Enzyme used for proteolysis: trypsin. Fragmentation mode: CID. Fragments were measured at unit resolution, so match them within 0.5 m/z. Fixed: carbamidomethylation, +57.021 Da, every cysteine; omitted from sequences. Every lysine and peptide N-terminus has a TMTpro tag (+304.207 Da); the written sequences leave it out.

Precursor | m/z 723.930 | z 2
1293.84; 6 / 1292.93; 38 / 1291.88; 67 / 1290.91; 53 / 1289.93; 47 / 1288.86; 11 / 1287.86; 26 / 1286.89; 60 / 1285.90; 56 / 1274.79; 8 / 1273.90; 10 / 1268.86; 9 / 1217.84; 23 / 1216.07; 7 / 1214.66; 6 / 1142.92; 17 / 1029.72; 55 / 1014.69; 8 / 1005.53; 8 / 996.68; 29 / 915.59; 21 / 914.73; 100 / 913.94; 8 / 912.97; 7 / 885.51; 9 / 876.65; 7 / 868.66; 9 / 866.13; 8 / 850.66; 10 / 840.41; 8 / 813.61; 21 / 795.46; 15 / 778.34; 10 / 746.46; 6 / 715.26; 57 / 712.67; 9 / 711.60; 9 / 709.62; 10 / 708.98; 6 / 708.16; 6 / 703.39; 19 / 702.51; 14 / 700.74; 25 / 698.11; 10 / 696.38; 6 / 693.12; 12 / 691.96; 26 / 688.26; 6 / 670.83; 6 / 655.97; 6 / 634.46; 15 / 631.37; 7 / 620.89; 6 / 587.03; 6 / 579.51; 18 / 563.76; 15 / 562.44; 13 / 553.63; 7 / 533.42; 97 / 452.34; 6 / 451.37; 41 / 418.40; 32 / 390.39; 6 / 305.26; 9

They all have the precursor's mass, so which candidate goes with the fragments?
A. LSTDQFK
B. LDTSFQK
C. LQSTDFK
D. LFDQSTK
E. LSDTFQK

The answer is B. Matching b and y ions: 4 for A, 10 for B, 4 for C, 4 for D and 6 for E.

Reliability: firm
Assigned peaks:
y1 451.37
y2 579.51
y4 813.61
y5 914.73
y6 1029.72
b1 418.40
b2 533.42
b3 634.46
b5 868.66
b6 996.68
y2-17 562.44
y3-17 709.62
b5-18 850.66
a1 390.39
prec-18^2 715.26
y1 isotope 452.34
y5 isotope 915.59